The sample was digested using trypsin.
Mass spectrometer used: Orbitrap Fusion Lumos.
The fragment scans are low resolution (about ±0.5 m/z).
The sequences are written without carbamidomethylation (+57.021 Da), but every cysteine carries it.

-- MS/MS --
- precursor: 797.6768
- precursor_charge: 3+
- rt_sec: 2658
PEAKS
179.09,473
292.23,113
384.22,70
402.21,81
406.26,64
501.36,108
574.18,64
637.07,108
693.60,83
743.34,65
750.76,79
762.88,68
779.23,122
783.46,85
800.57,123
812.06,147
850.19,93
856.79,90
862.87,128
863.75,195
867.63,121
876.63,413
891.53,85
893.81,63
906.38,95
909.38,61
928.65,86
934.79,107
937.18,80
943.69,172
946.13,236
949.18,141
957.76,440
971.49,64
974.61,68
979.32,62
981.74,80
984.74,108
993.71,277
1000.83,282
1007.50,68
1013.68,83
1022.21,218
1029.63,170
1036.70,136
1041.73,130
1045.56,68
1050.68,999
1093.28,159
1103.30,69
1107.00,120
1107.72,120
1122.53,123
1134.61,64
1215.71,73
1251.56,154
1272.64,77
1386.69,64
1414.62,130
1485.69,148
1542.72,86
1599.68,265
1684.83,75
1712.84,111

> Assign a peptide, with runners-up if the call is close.
ADGSAVPGSRVHEEDDEYAGGLC, probability 99%

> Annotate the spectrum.
179.09  y1
292.23  y2
406.26  y4
946.13  y17++
1103.30  y21++
402.21  b5
501.36  b6
1134.61  b12
812.06  b16++
876.63  b17++
957.76  b18++
993.71  b19++
1050.68  b21++
1107.00  b22++
384.22  b5-H2O
867.63  b17-H2O++
949.18  b18-H2O++
1041.73  b21-H2O++
1022.21  b20++ or y19-H2O++

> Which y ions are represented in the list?
y1, y2, y4, y17 and y21.

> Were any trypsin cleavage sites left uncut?
Missed after R10; count 1.

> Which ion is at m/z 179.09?
The peak at m/z 179.09 is assigned to y1, which represents the last residue (C), charge 1+.

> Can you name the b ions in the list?
b5, b6, b12, b16, b17, b18, b19, b21 and b22.